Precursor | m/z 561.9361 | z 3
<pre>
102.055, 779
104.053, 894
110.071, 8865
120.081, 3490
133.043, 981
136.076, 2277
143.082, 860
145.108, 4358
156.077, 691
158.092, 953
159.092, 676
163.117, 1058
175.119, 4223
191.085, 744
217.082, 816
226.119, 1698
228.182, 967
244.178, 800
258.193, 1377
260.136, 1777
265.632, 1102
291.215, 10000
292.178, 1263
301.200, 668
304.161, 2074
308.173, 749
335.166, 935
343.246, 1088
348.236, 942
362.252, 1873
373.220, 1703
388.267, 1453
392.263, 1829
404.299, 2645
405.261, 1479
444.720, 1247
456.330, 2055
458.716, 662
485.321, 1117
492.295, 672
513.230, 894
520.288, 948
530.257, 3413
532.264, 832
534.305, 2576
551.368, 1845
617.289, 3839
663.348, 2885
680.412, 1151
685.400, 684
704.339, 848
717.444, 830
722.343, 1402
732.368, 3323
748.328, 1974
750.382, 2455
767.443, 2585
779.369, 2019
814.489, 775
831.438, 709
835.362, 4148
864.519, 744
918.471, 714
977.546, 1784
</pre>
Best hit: [+144.1021]-FLEESVSMSPEER
How sure: 0.99
Mods: an iTRAQ 4-plex tag on the N-terminus
Formula: C69[13C]3H114N17[15N]O26S
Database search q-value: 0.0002
Ion assignments: y1 (175.119); y2 (304.161); y4 (530.257); y4++ (265.632); y5 (617.289); y6 (748.328); y7 (835.362); b1 (292.178); b2 (405.261); b3 (534.305); b4 (663.348); b5 (750.382); y1-NH3 (158.092); y4-NH3 (513.230); y8-H2O++ (458.716); b5-H2O (732.368); b6-H2O (831.438); b7-H2O (918.471); immonium E (102.055); immonium M (104.053); immonium F (120.081); intact tag (145.108)

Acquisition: The sample originates from Mus musculus. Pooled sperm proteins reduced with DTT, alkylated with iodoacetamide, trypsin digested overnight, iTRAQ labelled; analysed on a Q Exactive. Conditions of this sample: material: sperm; itraq mix: Cmtm4 knockout and wild type. The proteins had been digested by trypsin. The mass spectrometer was Q Exactive.